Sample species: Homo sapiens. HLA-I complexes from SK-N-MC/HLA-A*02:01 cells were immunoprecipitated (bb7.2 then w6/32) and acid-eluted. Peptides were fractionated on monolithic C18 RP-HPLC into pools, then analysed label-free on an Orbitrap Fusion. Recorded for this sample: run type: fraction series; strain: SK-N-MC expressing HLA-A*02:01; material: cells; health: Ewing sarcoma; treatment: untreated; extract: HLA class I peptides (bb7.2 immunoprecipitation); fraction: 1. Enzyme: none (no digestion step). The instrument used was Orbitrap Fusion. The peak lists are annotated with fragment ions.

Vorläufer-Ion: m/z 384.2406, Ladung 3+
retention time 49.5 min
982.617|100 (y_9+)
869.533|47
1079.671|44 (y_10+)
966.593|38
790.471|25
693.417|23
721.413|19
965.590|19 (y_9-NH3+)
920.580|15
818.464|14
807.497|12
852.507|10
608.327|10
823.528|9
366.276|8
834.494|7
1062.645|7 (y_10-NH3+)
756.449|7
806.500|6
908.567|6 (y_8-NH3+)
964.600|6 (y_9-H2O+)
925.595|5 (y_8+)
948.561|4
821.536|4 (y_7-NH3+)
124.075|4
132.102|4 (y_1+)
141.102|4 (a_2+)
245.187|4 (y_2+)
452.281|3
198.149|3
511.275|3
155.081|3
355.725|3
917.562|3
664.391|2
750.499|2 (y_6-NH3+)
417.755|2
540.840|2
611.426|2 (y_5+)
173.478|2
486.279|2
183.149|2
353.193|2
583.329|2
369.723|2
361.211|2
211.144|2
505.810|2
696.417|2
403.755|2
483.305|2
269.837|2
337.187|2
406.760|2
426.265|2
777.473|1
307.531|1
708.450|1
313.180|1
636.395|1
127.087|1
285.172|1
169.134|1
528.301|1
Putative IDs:
#1 APGSARRPLLL, confident, 99%
Mods: none
Chemical formula: C51H91N17O13
Bonds covered: 6 of 10
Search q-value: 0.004
Source protein: Lysosome-associated membrane glycoprotein 1 (LAMP1, P11279)
Location: 3-13
Species: Homo sapiens
Measured neutral mass: 1149.700 Da